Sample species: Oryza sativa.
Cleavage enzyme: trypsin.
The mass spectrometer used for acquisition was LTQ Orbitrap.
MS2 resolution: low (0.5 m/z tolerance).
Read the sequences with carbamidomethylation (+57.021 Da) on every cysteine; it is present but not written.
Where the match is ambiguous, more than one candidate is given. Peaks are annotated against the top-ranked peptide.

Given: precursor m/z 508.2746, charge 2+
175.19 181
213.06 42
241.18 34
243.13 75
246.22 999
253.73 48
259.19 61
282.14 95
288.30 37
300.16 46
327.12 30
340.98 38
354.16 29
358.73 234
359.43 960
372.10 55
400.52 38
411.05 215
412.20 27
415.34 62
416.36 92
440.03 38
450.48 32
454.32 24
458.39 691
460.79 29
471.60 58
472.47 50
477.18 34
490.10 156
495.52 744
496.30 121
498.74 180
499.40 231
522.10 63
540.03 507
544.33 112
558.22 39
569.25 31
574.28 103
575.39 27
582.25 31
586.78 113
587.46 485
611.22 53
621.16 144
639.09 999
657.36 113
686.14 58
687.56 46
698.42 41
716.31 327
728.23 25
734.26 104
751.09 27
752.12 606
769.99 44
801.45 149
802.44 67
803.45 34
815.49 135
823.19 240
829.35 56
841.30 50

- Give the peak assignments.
  y1 (175.19), y2 (246.22), y3 (359.43), y4 (458.39), y5 (587.46), y6 (716.31), y6²⁺ (358.73), y7²⁺ (415.34), b3 (300.16), b5 (558.22), b6 (657.36), y6-H2O (698.42), b3-H2O (282.14), p-H2O²⁺ (499.40)

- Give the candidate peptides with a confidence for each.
  EGLEEVIAR [0.99]

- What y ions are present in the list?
  y1, y2, y3, y4, y5, y6 and y7.

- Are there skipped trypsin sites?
  There are none.